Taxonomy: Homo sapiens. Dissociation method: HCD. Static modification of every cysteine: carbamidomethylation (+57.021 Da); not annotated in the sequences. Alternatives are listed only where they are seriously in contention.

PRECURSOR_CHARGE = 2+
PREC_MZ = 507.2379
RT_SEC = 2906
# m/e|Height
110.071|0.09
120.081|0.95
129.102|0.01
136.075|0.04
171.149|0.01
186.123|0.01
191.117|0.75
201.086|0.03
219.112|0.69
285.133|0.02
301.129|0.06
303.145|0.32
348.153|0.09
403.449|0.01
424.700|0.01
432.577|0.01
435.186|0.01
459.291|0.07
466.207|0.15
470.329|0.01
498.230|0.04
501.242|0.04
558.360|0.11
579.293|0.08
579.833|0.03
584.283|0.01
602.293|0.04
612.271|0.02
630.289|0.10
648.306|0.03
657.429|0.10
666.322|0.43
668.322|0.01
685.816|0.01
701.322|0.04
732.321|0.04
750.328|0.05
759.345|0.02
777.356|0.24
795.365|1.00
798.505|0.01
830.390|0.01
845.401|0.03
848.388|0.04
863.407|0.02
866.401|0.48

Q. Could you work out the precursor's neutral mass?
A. (m/z − 1.00728) × 2 = 1012.461 Da.

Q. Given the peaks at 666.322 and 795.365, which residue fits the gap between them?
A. It works out to 129.043, which fits glutamine (Q) with deamidation (residue mass 129.043).

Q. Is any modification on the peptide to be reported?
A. Yes, deamidation on Q3.

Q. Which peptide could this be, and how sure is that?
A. FAQ(+0.98)SLYHF
Reliability: 99%

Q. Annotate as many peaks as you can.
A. 110.071 [imm. H] | 120.081 [imm. F] | 136.075 [imm. Y] | 191.117 [a2] | 201.086 [int(AQ(+0.98))] | 219.112 [b2] | 285.133 [y2-H2O] | 301.129 [int(YH)] | 303.145 [y2] | 348.153 [b3] | 424.700 [b7^2] | 435.186 [b4] | 466.207 [y3] | 498.230 [precursor-H2O^2] | 501.242 [int(SLYH)] | 579.293 [y4] | 648.306 [y5-H2O] | 666.322 [y5] | 777.356 [y6-H2O] | 795.365 [y6] | 848.388 [b7] | 866.401 [y7]

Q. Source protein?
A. Cadherin-8 (CDH8, P55286), residues 276 to 283.

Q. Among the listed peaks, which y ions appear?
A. y2, y3, y4, y5, y6 and y7.

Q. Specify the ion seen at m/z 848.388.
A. Assignment for m/z 848.388: b7, i.e. the first 7 residues (FAQSLYH), charge 1+.